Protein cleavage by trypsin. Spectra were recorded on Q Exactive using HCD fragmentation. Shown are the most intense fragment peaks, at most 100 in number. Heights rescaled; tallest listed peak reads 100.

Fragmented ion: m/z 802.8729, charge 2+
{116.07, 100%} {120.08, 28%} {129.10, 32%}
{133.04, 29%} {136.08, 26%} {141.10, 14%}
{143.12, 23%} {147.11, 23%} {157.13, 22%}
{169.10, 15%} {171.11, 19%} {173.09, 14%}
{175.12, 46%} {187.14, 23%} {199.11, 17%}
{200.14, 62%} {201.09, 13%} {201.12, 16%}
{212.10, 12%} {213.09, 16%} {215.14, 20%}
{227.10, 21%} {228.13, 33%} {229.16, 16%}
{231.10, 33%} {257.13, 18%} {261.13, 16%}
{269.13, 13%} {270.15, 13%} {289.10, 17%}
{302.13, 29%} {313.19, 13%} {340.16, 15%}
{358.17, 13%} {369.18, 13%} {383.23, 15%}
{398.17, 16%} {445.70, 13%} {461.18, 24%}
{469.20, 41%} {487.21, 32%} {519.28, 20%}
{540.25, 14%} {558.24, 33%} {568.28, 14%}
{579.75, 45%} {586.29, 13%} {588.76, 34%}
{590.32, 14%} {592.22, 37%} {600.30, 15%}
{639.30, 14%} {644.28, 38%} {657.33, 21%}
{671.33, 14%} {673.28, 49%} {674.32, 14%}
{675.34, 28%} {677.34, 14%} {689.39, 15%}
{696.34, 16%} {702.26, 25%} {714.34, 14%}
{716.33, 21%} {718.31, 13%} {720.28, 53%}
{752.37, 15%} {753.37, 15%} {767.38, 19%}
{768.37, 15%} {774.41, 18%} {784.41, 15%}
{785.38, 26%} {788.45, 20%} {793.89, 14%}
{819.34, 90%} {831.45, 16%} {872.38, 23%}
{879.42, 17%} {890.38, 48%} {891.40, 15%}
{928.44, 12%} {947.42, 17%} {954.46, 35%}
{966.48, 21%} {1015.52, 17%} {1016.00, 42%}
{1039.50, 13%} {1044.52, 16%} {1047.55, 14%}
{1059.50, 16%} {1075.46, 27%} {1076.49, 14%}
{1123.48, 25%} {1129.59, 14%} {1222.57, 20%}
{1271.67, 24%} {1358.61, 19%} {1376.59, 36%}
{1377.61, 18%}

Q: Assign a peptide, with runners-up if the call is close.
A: TAC(cam)QMGAVAGQTEAIP (very strong, 99%)

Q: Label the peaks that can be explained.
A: 116.07 -> y(1); 133.04 -> immonium C(cam); 173.09 -> b(2); 228.13 -> internal GAV; 229.16 -> y(2); 257.13 -> internal AGQ; 302.13 -> internal TEA; 358.17 -> internal AGQT; 461.18 -> b(4); 592.22 -> b(5); 702.26 -> b(7)-H2O; 720.28 -> b(7); 819.34 -> b(8); 872.38 -> b(9)-H2O; 890.38 -> b(9); 1075.46 -> b(11); 1376.59 -> b(14)

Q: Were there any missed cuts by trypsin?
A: None.